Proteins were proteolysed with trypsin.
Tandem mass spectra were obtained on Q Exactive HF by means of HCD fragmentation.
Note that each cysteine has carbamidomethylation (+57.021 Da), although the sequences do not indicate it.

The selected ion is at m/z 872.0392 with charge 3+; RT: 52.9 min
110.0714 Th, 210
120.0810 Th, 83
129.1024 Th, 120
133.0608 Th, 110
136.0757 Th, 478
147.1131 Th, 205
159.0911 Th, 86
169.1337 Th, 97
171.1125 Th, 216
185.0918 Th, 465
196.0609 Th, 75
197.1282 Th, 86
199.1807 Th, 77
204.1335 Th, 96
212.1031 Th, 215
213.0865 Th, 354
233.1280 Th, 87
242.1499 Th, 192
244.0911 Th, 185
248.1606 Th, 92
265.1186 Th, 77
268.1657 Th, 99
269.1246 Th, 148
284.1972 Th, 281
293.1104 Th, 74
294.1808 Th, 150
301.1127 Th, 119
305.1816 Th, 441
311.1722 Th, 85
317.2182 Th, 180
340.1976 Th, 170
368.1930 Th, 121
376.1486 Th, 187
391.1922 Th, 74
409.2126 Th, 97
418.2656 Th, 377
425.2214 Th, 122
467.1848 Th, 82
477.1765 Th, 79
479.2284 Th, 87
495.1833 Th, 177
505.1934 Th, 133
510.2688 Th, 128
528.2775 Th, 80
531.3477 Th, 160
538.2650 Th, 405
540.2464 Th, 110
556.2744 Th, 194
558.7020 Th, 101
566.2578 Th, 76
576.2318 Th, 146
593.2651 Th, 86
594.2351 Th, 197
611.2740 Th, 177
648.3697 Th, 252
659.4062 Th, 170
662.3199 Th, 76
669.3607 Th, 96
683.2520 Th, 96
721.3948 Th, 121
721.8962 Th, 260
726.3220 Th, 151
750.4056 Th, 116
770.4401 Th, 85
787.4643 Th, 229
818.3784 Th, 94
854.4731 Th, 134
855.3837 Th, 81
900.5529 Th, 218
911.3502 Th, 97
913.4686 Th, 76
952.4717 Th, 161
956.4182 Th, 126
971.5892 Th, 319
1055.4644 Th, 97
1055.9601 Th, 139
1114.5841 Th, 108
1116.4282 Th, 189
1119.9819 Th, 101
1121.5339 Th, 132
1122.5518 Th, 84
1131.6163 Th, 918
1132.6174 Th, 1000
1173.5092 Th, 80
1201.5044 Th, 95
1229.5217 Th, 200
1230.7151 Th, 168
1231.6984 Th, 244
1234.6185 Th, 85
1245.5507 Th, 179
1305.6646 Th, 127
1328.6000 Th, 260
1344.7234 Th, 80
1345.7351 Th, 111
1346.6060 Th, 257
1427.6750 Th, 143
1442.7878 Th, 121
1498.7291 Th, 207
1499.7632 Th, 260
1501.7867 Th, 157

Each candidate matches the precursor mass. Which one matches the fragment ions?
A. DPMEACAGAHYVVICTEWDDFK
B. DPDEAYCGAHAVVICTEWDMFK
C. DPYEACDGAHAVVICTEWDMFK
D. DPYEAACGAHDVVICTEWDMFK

C fits best.

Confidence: confident, 99%
Interpreted peaks: 147.1131 y1; 294.1808 y2; 425.2214 y3; 540.2464 y4; 726.3220 y5; 855.3837 y6; 956.4182 y7; 1116.4282 y8; 1229.5217 y9; 1328.6000 y10; 1427.6750 y11; 1498.7291 y12; 818.3784 y13++; 1055.4644 y18++; 1119.9819 y19++; 1201.5044 y20++; 213.0865 b2; 376.1486 b3; 505.1934 b4; 576.2318 b5; 558.7020 b10++; 594.2351 b11++; 129.1024 y1-H2O; 185.0918 a2; 110.0714 imm(H); 120.0810 imm(F); 136.0757 imm(Y); 159.0911 imm(W); 1055.9601 y18++ isotope
Apparently also in the isolation window: DQGPNVCALQQILGTK, 2+, precursor 871.45. Ions: 244.0911 b2; 248.1606 y2; 301.1127 b3; 305.1816 y3; 418.2656 y4; 531.3477 y5; 611.2740 b6; 659.4062 y6; 787.4643 y7; 900.5529 y8; 971.5892 y9; 1131.6163 y10; 1344.7234 y12